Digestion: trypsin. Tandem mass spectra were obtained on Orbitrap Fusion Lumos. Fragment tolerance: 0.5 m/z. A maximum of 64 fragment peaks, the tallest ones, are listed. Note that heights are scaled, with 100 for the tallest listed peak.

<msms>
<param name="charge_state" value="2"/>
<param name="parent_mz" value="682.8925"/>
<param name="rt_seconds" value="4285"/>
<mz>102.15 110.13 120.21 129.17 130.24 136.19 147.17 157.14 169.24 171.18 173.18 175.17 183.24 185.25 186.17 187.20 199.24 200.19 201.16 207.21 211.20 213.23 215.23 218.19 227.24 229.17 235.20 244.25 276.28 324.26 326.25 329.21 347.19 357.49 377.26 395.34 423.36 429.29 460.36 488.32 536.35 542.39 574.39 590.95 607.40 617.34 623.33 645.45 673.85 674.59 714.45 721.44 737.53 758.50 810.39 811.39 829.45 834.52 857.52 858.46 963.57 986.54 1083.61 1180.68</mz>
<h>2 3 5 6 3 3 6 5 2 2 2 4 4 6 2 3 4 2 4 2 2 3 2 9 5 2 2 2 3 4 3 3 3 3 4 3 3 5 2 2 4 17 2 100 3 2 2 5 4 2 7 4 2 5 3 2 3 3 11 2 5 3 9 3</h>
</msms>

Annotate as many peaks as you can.
y1: 147.17
y2: 218.19
y3: 347.19
y4: 460.36
y5: 574.39
y6: 645.45
y7: 758.50
y8: 857.52
y8 2+: 429.29
y9: 986.54
y10: 1083.61
y10 2+: 542.39
y11: 1180.68
y11 2+: 590.95
b2: 185.25
b6: 607.40
y1-H2O: 129.17
y2-NH3: 201.16
y3-H2O: 329.21
a2: 157.14
y8 13C: 858.46

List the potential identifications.
  ALPPEVLANIEAK (prob. 99%)

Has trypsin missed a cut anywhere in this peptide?
Zero missed sites.

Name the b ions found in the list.
b2 and b6.

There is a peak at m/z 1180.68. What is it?
Ion: y11. m/z: 1180.68. Corresponds to the last 11 residues (PPEVLANIEAK), charge 1+.

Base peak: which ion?
That's y11 2+ at m/z 590.95, in other words the last 11 residues (PPEVLANIEAK), charge 2+.